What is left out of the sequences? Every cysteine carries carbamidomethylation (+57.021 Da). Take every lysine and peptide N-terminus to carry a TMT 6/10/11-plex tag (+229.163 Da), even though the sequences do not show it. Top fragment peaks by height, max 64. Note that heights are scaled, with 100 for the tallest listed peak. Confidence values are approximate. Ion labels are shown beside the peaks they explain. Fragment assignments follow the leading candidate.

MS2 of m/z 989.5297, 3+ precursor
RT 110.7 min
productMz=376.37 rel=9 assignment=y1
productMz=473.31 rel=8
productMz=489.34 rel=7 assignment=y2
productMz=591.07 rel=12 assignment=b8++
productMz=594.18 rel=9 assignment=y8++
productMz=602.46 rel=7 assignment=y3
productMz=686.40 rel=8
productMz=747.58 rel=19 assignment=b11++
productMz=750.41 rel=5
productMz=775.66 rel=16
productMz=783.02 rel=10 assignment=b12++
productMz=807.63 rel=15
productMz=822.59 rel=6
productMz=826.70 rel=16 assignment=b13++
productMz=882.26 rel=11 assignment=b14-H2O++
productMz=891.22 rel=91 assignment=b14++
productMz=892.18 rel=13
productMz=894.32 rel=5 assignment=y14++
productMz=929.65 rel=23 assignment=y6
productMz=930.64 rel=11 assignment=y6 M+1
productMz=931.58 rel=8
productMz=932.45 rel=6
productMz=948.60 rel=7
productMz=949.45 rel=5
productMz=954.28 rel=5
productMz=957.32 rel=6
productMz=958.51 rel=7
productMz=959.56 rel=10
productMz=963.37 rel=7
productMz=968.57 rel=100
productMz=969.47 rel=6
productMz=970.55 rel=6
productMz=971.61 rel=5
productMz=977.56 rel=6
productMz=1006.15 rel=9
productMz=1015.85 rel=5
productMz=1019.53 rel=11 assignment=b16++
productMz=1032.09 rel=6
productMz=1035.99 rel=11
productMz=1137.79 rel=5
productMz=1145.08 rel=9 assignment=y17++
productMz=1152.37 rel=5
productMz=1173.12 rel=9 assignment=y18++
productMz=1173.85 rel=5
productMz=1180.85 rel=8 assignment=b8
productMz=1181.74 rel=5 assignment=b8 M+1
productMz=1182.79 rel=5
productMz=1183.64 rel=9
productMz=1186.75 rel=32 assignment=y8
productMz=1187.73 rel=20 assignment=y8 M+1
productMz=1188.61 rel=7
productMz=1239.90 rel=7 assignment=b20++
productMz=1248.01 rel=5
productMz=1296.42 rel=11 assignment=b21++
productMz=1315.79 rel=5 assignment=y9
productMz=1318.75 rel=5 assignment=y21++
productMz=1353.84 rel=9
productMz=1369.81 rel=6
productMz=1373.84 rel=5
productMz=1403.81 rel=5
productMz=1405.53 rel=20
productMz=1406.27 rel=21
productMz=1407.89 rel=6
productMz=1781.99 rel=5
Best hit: TSGFGSGKPSEASEPCPTELLK 99%
Elemental formula: C121[13C]12H215N28[15N]3O42S | Calculated monoisotopic mass: 2965.5675 Da | Intensity explained: 47% | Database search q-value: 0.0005 | Stretches of unproven order: S2-F4, S6-K8, P9-E11, P15-C16, P17-E19

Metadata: The sample under study is from Homo sapiens. Enzymatic digestion was performed using trypsin. Run on Orbitrap Fusion, fragmented with CID. Fragment tolerance: 0.5 m/z.